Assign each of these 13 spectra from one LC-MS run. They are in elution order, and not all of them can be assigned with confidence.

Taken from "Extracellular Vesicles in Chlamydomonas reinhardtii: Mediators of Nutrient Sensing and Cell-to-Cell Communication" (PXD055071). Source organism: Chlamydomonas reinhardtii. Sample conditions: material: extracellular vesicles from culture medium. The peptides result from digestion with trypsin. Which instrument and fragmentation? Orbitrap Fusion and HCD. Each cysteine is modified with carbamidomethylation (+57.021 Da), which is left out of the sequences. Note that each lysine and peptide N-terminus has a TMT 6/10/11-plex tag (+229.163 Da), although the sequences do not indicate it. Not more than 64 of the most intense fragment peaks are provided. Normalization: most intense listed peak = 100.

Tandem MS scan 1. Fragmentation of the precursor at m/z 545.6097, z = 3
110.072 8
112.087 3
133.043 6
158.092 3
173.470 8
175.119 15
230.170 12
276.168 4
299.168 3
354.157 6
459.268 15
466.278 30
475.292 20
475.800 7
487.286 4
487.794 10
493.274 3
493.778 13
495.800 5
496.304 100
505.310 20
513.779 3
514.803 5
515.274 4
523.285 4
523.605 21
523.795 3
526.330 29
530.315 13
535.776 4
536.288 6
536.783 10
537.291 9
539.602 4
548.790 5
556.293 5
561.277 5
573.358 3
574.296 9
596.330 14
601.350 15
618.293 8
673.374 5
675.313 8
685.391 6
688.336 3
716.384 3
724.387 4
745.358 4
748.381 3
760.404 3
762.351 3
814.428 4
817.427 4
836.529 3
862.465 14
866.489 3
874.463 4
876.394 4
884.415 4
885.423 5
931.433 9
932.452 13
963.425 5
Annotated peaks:
110.072	H immonium
112.087	R-NH3 immonium
133.043	C(cam) immonium
158.092	y1-NH3
175.119	y1
230.170	tag ion
459.268	y4
530.315	b4
573.358	a5
596.330	y5
601.350	b5
724.387	y6
748.381	b6
884.415	y7
885.423	y7 13C
Hits:
1. AATGAM[+15.9949]CQHGVQR picked at isotope +3 - fairly confident
Modifications: oxidation on M6
Monoisotopic mass: 1630.7871 Da
Organism: Chlamydomonas reinhardtii

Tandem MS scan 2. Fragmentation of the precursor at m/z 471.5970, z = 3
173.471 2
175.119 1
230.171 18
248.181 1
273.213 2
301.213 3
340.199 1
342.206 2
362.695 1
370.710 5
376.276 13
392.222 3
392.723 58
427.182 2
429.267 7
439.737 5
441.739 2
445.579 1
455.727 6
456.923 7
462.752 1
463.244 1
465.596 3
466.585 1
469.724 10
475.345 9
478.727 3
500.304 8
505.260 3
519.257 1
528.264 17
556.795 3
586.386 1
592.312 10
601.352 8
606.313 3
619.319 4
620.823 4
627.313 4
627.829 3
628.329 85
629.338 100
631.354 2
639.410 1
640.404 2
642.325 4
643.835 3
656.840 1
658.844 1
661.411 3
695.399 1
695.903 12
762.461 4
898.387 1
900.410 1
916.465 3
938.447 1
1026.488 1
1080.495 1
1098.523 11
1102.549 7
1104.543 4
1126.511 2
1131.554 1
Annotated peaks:
230.171	tag ion
273.213	a1
376.276	y1
392.723	y5²⁺
429.267	b2
465.596	precursor-H2O³⁺
475.345	y2
500.304	b3
556.795	y8²⁺
938.447	b7
Hits:
1. AQAETGEVK and a sodium ion in place of a proton (+21.982 Da), position not fixed by the fragments - fairly confident
Organism: Chlamydomonas reinhardtii

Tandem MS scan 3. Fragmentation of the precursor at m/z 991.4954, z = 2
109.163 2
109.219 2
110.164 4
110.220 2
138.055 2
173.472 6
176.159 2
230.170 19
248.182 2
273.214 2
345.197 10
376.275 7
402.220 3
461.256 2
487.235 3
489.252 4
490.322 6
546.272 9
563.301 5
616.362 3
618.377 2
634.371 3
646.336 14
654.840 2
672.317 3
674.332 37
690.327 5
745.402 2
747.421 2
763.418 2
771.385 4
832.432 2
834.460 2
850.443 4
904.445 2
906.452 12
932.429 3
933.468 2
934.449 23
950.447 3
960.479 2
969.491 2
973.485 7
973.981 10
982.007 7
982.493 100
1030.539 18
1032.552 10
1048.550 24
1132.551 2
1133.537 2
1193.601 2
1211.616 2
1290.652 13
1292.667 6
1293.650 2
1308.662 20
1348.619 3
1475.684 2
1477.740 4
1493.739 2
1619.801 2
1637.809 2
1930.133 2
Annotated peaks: no ion series assigned
Hits: none found

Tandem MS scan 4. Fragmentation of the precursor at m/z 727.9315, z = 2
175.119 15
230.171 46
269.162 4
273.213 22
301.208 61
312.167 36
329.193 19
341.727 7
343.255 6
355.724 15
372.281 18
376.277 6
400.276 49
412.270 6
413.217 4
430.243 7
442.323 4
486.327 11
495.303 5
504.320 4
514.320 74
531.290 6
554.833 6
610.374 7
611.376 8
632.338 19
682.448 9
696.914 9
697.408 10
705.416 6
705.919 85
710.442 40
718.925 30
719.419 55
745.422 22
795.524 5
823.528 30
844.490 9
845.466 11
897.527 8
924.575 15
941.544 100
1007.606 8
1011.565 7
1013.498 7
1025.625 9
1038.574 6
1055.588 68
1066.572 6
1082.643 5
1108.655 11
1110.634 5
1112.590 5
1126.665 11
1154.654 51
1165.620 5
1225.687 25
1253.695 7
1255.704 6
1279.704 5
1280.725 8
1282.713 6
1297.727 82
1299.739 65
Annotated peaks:
175.119	y1
230.171	tag ion
273.213	a1
301.208	b1
312.167	y3-NH3
329.193	y3
372.281	a2
400.276	b2
413.217	y4-NH3
430.243	y4
486.327	a3
514.320	b3
531.290	y5
611.376	b4
632.338	y6
682.448	a5
710.442	b5
718.925	precursor-H2O²⁺
719.419	precursor-NH3²⁺
745.422	y7
823.528	b6
844.490	y8
924.575	b7
941.544	y9
1007.606	b8-H2O
1025.625	b8
1055.588	y10
1108.655	b9-H2O
1126.665	b9
1154.654	y11
Hits:
1. AVNPVITTTPGR - confident
Modifications: only the fixed ones
Monoisotopic mass: 1453.8456 Da
Organism: Chlamydomonas reinhardtii

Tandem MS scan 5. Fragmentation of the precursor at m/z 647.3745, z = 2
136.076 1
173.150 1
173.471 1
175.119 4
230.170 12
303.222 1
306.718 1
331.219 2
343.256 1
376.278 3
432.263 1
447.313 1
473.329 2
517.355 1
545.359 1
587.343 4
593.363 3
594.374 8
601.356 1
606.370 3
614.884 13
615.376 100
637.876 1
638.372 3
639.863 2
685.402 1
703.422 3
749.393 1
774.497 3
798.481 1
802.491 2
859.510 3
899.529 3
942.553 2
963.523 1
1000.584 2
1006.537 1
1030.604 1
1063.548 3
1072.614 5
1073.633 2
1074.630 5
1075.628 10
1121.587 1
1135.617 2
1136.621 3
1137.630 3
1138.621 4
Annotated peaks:
175.119	y1
230.170	tag ion
303.222	a1
331.219	b1
432.263	b2
517.355	a3
545.359	b3
615.376	precursor-CH4SO²⁺
638.372	precursor-H2O²⁺
685.402	b5-H2O
703.422	b5
749.393	y7
774.497	a6
798.481	y8-CH4SO
802.491	b6
859.510	b7
899.529	y9-CH4SO
942.553	b8-CH4SO
963.523	y9
1006.537	b8
Hits:
1. TTITGVGM[+15.9949]IR - fairly confident
Modifications: oxidation on M8
Monoisotopic mass: 1292.7325 Da
Organism: Chlamydomonas reinhardtii

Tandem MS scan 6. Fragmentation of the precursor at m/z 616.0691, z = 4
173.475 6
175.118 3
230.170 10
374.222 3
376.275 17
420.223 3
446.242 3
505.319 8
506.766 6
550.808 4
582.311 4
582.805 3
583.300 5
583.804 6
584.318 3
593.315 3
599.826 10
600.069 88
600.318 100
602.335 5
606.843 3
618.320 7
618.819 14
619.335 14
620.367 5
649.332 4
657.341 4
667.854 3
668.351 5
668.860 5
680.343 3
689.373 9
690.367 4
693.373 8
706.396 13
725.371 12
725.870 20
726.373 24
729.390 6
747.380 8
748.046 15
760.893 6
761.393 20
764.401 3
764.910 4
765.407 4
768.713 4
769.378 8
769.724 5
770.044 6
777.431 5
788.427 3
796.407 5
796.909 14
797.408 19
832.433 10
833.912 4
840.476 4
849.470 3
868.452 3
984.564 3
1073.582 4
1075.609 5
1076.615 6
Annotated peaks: no ion series assigned
Hits: no peptide assigned

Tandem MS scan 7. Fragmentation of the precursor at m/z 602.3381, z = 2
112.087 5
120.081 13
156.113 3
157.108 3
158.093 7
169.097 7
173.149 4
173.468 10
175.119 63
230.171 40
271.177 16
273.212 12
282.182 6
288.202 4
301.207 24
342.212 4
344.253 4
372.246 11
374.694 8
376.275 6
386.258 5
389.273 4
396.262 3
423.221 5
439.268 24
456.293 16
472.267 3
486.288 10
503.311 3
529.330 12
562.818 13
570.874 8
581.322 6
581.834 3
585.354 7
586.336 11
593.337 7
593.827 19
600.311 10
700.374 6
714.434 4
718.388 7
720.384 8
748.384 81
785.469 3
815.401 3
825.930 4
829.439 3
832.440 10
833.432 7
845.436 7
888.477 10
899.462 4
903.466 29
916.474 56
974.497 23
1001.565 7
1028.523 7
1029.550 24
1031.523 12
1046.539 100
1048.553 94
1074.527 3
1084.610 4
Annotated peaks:
112.087	R-NH3 immonium
120.081	F immonium
157.108	y1-H2O
158.093	y1-NH3
169.097	internal-PA
175.119	y1
230.171	tag ion
271.177	y2-NH3
273.212	a1
282.182	internal-PAL
288.202	y2
301.207	b1
342.212	y3-NH3
344.253	a2
372.246	b2
439.268	y4-NH3
456.293	y4
486.288	b3
586.336	y5-NH3
593.337	precursor-H2O²⁺
593.827	precursor-NH3²⁺
700.374	y6-H2O
718.388	y6
720.384	a5
748.384	b5
815.401	y7-NH3
832.440	y7
845.436	b6
888.477	a7
903.466	y8
916.474	b7
1001.565	a8
1029.550	b8
Hits:
1. AANDFPALR - confident
Modifications: only the fixed ones
Monoisotopic mass: 1202.6611 Da

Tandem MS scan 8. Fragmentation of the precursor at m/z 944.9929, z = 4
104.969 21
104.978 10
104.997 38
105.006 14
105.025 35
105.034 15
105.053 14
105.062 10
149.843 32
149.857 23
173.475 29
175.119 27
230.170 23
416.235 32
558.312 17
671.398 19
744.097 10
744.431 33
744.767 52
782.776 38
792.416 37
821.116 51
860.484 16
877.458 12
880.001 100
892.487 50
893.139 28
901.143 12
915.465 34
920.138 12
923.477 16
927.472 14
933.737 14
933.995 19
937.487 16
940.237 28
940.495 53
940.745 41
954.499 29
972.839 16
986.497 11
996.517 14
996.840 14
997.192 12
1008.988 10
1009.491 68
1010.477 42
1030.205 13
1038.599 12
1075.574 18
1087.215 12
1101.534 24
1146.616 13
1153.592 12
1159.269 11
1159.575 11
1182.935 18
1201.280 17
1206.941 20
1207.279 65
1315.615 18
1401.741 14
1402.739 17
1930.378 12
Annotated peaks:
175.119	y1
230.170	tag ion
416.235	b2
558.312	b4
671.398	b5
744.431	y18³⁺
744.767	y18³⁺ 13C
782.776	y19³⁺
792.416	b16³⁺
821.116	y20³⁺
860.484	y8
877.458	b19³⁺
880.001	y16²⁺
892.487	y22³⁺
901.143	b20³⁺
915.465	b7
920.138	b21³⁺
940.237	precursor-H2O⁴⁺
940.495	precursor-NH3⁴⁺
940.745	precursor-NH3⁴⁺ 13C
954.499	y24³⁺
972.839	b23³⁺
986.497	b8
996.517	b24³⁺
1009.491	b15²⁺
1030.205	b25³⁺
1075.574	y11
1101.534	b9
1146.616	y12
1159.269	y30³⁺
1201.280	b30³⁺
1315.615	b11
1401.741	y15
1402.739	y15 13C
Hits:
1. ADAALEDADVDDDKDKPASAGSAATVATLER picked at isotope +1 - confident
Modifications: only the fixed ones
Monoisotopic mass: 3774.9368 Da
Organism: Chlamydomonas reinhardtii

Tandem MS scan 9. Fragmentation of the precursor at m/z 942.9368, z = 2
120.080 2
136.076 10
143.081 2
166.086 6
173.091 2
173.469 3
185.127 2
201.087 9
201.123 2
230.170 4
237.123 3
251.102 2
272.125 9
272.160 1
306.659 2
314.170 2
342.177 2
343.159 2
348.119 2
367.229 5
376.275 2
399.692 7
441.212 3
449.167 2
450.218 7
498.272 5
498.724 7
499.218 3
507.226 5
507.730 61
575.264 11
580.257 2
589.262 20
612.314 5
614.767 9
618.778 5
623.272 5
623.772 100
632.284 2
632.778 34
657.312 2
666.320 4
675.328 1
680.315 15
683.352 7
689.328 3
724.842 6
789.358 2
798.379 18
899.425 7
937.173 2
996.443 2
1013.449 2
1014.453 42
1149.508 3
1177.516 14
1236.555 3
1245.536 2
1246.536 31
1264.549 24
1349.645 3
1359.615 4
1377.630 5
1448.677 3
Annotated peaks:
120.080	F immonium
136.076	Y immonium
143.081	internal-AA
166.086	y1
173.091	internal-AE-CO
185.127	internal-IA
201.087	internal-AE
201.123	internal-SI
230.170	tag ion
237.123	y2
251.102	internal-YS
272.125	internal-AEA
272.160	internal-SIA
314.170	internal-IAE
343.159	internal-AEAA
367.229	b1
498.272	b2
498.724	b7-H2O²⁺
499.218	b7-NH3²⁺
507.730	b7²⁺
580.257	b8-H2O²⁺
589.262	b8²⁺
612.314	b3
623.772	b9-H2O²⁺
632.778	b9²⁺
666.320	b4-NH3
680.315	b10-H2O²⁺
683.352	b4
724.842	b11²⁺
789.358	b12²⁺
798.379	b5
899.425	b6
996.443	b7-H2O
1014.453	b7
1177.516	b8
1236.555	a9
1246.536	b9-H2O
1264.549	b9
1349.645	a10
1359.615	b10-H2O
1377.630	b10
1448.677	b11
Hits:
1. HMNADTDYSIAEAAF - confident
Modifications: only the fixed ones
Monoisotopic mass: 1883.8563 Da
Organism: Escherichia coli

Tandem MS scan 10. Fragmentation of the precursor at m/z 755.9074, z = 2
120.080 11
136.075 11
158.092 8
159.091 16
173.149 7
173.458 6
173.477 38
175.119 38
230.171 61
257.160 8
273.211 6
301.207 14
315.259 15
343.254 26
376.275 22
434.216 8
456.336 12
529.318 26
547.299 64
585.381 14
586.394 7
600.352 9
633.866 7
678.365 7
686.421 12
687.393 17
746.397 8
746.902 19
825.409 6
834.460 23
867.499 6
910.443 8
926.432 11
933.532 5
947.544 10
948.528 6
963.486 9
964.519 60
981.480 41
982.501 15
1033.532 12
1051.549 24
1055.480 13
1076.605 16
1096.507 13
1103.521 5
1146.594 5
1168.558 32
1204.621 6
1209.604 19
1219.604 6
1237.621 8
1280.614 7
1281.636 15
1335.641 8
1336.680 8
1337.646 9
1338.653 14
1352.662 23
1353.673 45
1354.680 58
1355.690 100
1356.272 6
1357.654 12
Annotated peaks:
120.080	F immonium
158.092	y1-NH3
175.119	y1
230.171	tag ion
273.211	a1
301.207	b1
434.216	y3
529.318	b3
600.352	b4
687.393	b5
746.397	precursor-H2O²⁺
746.902	precursor-NH3²⁺
834.460	b6
910.443	y7
947.544	b7
963.486	y8-H2O
981.480	y8
1096.507	y9
1204.621	b9
1209.604	y10
Hits:
1. ALDASFLEQMR picked at isotope +1 - fairly confident
Modifications: only the fixed ones
Monoisotopic mass: 1508.7860 Da

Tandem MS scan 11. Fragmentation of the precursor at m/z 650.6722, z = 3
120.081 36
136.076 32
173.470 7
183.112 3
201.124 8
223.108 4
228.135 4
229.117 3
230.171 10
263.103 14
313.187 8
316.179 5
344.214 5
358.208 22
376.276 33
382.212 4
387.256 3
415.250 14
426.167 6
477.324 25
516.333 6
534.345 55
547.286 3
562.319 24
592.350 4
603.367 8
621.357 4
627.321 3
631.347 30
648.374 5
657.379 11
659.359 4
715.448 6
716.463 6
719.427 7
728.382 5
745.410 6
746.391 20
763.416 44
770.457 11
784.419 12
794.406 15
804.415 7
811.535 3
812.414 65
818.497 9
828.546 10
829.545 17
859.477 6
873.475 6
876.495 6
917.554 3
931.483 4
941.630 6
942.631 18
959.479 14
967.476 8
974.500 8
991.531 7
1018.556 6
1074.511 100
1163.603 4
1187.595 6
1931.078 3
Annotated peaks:
120.081	F immonium
136.076	Y immonium
201.124	internal-DL-CO
228.135	internal-LN
229.117	internal-DL
230.171	tag ion
263.103	internal-FD
344.214	b1
376.276	y1
382.212	y5²⁺
387.256	a2
415.250	b2
426.167	internal-YFD
477.324	y2
516.333	y3-H2O
534.345	y3
562.319	b3
745.410	y5-H2O
746.391	y5-NH3
763.416	y5
784.419	a5
794.406	b5-H2O
812.414	b5
859.477	y6-NH3
876.495	y6
931.483	a6
959.479	b6
974.500	y7-NH3
991.531	y7
1074.511	b7
1187.595	b8
Hits:
1. NAFSYFDLNN[+0.9840]GTK - confident
Modifications: deamidation on N10
Monoisotopic mass: 1948.9936 Da
Organism: Chlamydomonas reinhardtii

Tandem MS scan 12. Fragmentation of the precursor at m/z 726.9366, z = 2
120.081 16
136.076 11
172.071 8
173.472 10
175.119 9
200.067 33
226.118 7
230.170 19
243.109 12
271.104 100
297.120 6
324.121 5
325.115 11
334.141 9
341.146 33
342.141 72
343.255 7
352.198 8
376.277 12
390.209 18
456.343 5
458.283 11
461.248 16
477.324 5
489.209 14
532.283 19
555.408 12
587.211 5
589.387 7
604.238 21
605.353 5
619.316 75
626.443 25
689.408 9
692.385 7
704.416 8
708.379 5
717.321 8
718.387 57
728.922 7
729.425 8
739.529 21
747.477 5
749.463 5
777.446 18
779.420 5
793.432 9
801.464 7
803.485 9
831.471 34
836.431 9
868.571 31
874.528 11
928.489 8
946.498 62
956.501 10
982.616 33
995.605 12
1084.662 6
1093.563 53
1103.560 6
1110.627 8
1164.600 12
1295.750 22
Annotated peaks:
120.081	F immonium
175.119	y1
230.170	tag ion
343.255	b1
352.198	y3-NH3
458.283	b2
605.353	b3
704.416	b4
749.463	y7
803.485	b5
874.528	b6
995.605	y9
1084.662	b8
1110.627	y10
Hits:
1. LDFVVAPLPPR - leaning

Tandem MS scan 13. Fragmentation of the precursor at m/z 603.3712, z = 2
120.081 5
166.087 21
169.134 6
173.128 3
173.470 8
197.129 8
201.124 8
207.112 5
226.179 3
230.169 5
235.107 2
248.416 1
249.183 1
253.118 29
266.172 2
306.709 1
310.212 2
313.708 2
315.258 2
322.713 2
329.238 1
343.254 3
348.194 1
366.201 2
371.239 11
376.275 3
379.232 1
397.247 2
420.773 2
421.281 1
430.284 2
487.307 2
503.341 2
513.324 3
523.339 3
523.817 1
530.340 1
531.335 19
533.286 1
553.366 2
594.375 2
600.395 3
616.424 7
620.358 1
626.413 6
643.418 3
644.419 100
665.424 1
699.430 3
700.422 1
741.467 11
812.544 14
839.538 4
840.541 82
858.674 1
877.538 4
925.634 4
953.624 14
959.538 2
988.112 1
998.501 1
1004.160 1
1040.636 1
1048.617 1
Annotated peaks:
120.081	F immonium
166.087	y1
169.134	internal-PV-CO
173.128	internal-IS-CO
197.129	internal-PV
201.124	internal-IS
230.169	tag ion
235.107	y2-H2O
253.118	y2
310.212	internal-LPV
315.258	a1
343.254	b1
348.194	y3-H2O
366.201	y3
397.247	internal-PVIS
430.284	b2
503.341	a3
513.324	b3-H2O
531.335	b3
616.424	a4
626.413	b4-H2O
644.419	b4
741.467	b5
812.544	a6
840.541	b6
925.634	a7
953.624	b7
Hits:
1. ISTLPVISF - confident
Modifications: only the fixed ones
Monoisotopic mass: 1204.7270 Da